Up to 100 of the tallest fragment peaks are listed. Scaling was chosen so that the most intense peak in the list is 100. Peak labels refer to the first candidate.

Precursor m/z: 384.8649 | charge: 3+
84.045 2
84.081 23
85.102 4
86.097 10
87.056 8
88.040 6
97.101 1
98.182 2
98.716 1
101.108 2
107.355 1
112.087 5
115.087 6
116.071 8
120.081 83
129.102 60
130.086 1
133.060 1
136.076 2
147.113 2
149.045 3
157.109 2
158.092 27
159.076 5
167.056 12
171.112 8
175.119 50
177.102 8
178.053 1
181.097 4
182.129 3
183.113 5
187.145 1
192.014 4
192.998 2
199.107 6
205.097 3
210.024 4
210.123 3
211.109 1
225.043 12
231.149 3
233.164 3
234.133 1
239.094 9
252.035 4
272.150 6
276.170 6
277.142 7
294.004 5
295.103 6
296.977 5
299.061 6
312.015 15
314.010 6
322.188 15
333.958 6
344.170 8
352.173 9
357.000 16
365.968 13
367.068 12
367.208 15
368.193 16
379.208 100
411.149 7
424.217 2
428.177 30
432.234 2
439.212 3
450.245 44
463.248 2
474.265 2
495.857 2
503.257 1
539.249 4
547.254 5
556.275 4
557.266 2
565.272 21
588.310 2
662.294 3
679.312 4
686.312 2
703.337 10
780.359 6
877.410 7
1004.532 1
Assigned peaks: y1 +R (175.12), y2 +F (322.19), y3 +G (379.21), y4 +A (450.25), y5 +D (565.27), y6 +N (679.31), y7 +T (780.36), y8 +P (877.41), y8 2+ (439.21), y9 2+ +K (503.26), b2 +FK (276.17), b4 +PT (474.27), b5 +N (588.31), b6 +D (703.34), b6 2+ (352.17), y1-H2O (157.11), y1-NH3 (158.09), y4-H2O (432.23), y5-H2O (547.25), y6-NH3 (662.29), b6-NH3 (686.31), PT-CO internal (171.11), GF-CO internal (177.10), PT-H2O internal (181.10), PT internal (199.11), GF internal (205.10), PTND internal (428.18), imm(K-NH3) (84.08), imm(N) (87.06), imm(D) (88.04), imm(K) (101.11), imm(R-NH3) (112.09), imm(F) (120.08)
Rank 1: FKPTNDAGFR (confident)
PTMs: none; Elemental formula: C52H77N15O15; Calculated mass: 1151.5724 Da; Mass error: +0.4 ppm; Intensity explained: 59%; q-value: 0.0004; Precursor neutral mass: 1151.573 Da

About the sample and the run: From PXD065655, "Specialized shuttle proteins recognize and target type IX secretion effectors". The origin of the sample is Flavobacterium johnsoniae. Conditions of this sample: strain: CJ1827 (streptomycin-resistant derivative of ATCC 17061); material: cell lysate; medium: Casitone Yeast Extract (CYE); extract: anti-GFP co-immunoprecipitation after DSSO cross-linking. The proteins had been digested by trypsin. Data acquired on Q Exactive Plus. Note that fragments of known charge are reported as if singly charged.